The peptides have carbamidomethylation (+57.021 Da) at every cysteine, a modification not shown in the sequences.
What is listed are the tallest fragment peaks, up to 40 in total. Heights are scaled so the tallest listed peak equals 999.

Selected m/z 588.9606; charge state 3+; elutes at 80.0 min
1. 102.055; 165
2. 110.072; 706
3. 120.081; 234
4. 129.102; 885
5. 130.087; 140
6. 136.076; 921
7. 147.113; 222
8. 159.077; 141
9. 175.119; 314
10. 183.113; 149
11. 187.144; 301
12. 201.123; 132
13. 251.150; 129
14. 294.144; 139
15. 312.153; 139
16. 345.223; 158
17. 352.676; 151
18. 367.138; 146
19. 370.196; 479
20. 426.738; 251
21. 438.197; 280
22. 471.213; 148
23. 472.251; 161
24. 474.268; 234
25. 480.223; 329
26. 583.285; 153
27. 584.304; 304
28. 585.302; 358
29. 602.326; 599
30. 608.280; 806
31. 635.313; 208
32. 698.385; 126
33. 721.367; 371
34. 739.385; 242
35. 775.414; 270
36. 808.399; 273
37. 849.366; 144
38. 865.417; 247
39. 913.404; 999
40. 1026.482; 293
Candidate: RLSDYYDIHQEIGR (99%)
Molecular formula: C77H117N23O25
Calculated monoisotopic mass: 1763.8591 Da
Mass error: +0.5 ppm
Matched intensity: 56%
Bond coverage: 8 of 13
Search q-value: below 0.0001
Protein: Striated muscle-specific serine/threonine-protein kinase (Speg, Q62407)
Residues the ladder does not order: R1-D4, Y6-D7, I12-G13
Peak annotations:
1. 102.055; 165 <imm(E)>
2. 110.072; 706 <imm(H)>
3. 120.081; 234 <unknown>
4. 129.102; 885 <unknown>
5. 130.087; 140 <unknown>
6. 136.076; 921 <imm(Y)>
7. 147.113; 222 <unknown>
8. 159.077; 141 <unknown>
9. 175.119; 314 <y1>
10. 183.113; 149 <LS-H2O internal>
11. 187.144; 301 <unknown>
12. 201.123; 132 <LS internal>
13. 251.150; 129 <IH internal>
14. 294.144; 139 <unknown>
15. 312.153; 139 <unknown>
16. 345.223; 158 <y3>
17. 352.676; 151 <unknown>
18. 367.138; 146 <unknown>
19. 370.196; 479 <y6++>
20. 426.738; 251 <y7++>
21. 438.197; 280 <unknown>
22. 471.213; 148 <unknown>
23. 472.251; 161 <b4>
24. 474.268; 234 <y4>
25. 480.223; 329 <unknown>
26. 583.285; 153 <precursor-NH3+++>
27. 584.304; 304 <unknown>
28. 585.302; 358 <y5-NH3>
29. 602.326; 599 <y5>
30. 608.280; 806 <unknown>
31. 635.313; 208 <b5>
32. 698.385; 126 <unknown>
33. 721.367; 371 <y6-H2O>
34. 739.385; 242 <y6>
35. 775.414; 270 <unknown>
36. 808.399; 273 <unknown>
37. 849.366; 144 <unknown>
38. 865.417; 247 <unknown>
39. 913.404; 999 <b7>
40. 1026.482; 293 <b8>

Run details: The origin of the sample is Mus musculus. The sample: genotype: wild type; material: skeletal muscle; extract: integral membrane fraction (carbonate-extracted); time: adult. Proteolytic enzyme: trypsin.